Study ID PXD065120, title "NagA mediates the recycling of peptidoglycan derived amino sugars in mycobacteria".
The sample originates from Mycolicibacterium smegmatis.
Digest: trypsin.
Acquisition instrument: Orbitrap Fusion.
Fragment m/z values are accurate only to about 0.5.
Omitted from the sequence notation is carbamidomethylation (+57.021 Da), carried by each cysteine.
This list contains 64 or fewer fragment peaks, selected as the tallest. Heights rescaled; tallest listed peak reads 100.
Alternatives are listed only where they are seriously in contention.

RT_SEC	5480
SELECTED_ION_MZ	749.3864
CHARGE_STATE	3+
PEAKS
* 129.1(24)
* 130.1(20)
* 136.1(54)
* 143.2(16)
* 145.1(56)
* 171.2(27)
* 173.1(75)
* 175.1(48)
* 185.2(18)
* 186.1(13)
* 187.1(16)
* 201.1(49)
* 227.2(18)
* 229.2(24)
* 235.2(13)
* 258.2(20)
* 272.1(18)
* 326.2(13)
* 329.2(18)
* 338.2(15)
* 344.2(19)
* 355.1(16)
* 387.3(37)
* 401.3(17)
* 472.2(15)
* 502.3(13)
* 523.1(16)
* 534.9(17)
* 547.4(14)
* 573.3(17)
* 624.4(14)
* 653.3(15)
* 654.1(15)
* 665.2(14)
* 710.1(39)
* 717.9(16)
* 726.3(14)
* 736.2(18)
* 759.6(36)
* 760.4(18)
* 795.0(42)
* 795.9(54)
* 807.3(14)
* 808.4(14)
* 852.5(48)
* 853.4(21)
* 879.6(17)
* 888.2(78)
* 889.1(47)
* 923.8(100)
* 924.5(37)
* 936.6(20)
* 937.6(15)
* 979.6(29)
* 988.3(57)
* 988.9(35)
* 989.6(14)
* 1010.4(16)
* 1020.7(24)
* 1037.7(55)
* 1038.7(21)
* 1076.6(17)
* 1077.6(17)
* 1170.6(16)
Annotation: 175.1 -> y1 | 387.3 -> y3 | 502.3 -> y4 | 710.1 -> y13^2+ | 759.6 -> y14^2+ | 795.0 -> y15^2+ | 852.5 -> y16^2+ | 888.2 -> y17^2+ | 923.8 -> y18^2+ | 988.3 -> y19^2+ | 1037.7 -> y20^2+ | 173.1 -> b2 | 272.1 -> b3 | 401.3 -> b4 | 472.2 -> b5 | 547.4 -> b12-18^2+ | 145.1 -> a2
Best match: TAVEAADAVIAVSSGMRDDVLR
Certainty: 0.99
Other possibilities: -
Formula: C93H160N28O34S; Calculated monoisotopic mass: 2245.1372 Da; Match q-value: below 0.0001; Protein: Alpha-maltose-1-phosphate synthase (glgM, A0R2E2); Species: Mycolicibacterium smegmatis; Measured neutral mass: 2245.137 Da; Order not shown by the fragments: T1-A2, I10-D18, V20-L21